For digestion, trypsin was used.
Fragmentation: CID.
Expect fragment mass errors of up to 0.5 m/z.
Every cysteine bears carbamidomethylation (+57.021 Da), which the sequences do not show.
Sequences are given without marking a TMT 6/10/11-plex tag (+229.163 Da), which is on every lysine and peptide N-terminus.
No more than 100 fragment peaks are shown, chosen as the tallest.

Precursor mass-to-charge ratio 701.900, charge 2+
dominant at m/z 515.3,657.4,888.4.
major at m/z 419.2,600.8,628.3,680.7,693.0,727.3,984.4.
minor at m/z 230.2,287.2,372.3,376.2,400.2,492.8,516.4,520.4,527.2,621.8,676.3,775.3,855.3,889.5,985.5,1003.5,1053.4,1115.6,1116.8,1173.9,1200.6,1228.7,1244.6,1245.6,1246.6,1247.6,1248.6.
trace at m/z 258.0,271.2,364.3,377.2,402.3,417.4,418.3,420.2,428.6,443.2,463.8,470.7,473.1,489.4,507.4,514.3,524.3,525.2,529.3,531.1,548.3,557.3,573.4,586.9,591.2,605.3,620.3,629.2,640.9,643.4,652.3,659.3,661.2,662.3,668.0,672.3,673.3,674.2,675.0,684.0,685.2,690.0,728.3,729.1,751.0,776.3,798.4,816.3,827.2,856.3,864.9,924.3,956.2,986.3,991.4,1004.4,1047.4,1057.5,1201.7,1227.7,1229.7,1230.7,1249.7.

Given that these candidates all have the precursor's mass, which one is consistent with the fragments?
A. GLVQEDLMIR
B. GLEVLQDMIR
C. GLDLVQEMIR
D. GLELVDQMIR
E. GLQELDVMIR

Pick C, GLDLVQEMIR. Count of matched b and y ions: 9 for A, 12 for B, 15 for C, 11 for D and 9 for E.

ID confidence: almost certain, 99%
Matched peaks: {"419.2": "y3", "548.3": "y4", "676.3": "y5", "775.3": "y6", "888.4": "y7", "1003.5": "y8", "287.2": "b1", "400.2": "b2", "515.3": "b3", "628.3": "b4", "727.3": "b5", "855.3": "b6", "984.4": "b7", "1115.6": "b8", "1228.7": "b9", "271.2": "y2-NH3", "659.3": "y5-NH3", "372.3": "a2", "1200.6": "a9", "693.0": "parent-H2O^2", "420.2": "y3 13C", "516.4": "b3 13C", "629.2": "b4 13C", "728.3": "b5 13C", "776.3": "y6 13C", "856.3": "b6 13C", "889.5": "y7 13C", "1004.4": "y8 13C", "1229.7": "b9 13C"}